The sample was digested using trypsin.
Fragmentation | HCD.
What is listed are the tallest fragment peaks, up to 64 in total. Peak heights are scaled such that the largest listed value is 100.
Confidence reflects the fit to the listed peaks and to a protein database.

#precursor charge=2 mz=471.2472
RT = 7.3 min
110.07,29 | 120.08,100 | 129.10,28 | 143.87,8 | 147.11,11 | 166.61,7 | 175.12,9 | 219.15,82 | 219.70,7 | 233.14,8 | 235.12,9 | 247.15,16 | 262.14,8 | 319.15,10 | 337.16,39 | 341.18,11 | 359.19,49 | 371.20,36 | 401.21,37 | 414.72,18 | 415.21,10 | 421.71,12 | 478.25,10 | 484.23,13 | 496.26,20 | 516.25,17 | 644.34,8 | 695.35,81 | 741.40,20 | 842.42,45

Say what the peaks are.
120.08 → Imm-F
219.15 → a2
695.35 → y6
359.19 → y3
842.42 → y7
337.16 → int. AQH
110.07 → Imm-H
129.10 → y1-H2O
496.26 → y4
247.15 → b2
484.23 → int. FAQH
421.71 → y7++
147.11 → y1
341.18 → y3-H2O
478.25 → y4-H2O
235.12 → int. HP
262.14 → y2

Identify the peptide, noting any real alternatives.
VFAQHPDK
Probability: 99%

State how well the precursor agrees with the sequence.
Taking 471.2456 as the calculated m/z, the error equals +3.4 ppm.

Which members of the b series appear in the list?
b2.